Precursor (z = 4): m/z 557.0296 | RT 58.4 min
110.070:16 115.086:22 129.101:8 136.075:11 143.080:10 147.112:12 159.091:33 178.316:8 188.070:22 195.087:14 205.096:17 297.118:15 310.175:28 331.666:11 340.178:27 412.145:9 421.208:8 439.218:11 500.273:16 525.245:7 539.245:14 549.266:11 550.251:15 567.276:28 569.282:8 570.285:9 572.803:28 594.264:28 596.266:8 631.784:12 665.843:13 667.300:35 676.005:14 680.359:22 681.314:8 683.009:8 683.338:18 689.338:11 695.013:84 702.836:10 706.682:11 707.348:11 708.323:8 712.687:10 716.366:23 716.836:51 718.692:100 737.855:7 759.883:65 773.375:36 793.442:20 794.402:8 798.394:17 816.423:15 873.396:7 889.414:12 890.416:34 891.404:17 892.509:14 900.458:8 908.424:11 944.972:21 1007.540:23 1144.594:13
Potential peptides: {"AAGHEQLSTWHDVLIQEYK": "99%"}
Elemental formula: C100H149N27O31 | Monoisotopic mass: 2224.0913 Da | Cleavages seen: 17 of 18 | Source protein: Structural maintenance of chromosomes protein 5 (FGENESH: predicted gene_5.146, A0A0K3CDW1) | Neutral mass: 2224.089 Da | Residues the ladder does not order: E5-Q6
Fragment matches:
110.070 16 H immonium
115.086 22 a2
129.101 8 y1-H2O
136.075 11 Y immonium
143.080 10 b2
147.112 12 y1
159.091 33 W immonium
178.316 8 none
188.070 22 none
195.087 14 int. GH
205.096 17 none
297.118 15 none
310.175 28 y2
331.666 11 none
340.178 27 none
412.145 9 none
421.208 8 y3-H2O
439.218 11 y3
500.273 16 none
525.245 7 none
539.245 14 none
549.266 11 y4-H2O
550.251 15 y4-NH3
567.276 28 y4
569.282 8 none
570.285 9 none
572.803 28 y9++
594.264 28 b6
596.266 8 none
631.784 12 none
665.843 13 y10++
667.300 35 b12++
676.005 14 y16+++
680.359 22 y5
681.314 8 none
683.009 8 none
683.338 18 none
689.338 11 b7-H2O
695.013 84 y17+++
702.836 10 none
706.682 11 none
707.348 11 b7
708.323 8 b13-NH3++
712.687 10 none
716.366 23 y11++
716.836 51 b13++
718.692 100 y18+++
737.855 7 none
759.883 65 y12++
773.375 36 b14++
793.442 20 y6
794.402 8 none
798.394 17 none
816.423 15 y13++
873.396 7 none
889.414 12 none
890.416 34 none
891.404 17 none
892.509 14 y7
900.458 8 none
908.424 11 none
944.972 21 y15++
1007.540 23 y8
1144.594 13 y9

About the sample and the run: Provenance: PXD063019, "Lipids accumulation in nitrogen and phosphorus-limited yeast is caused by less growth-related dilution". The study covers Yarrowia lipolytica and Rhodotorula toruloides. Sample conditions: strain: IFO0880; material: cells; method: label-free data-dependent acquisition, Orbitrap Fusion Lumos. The peptides result from digestion with trypsin. Fragmentation method: HCD.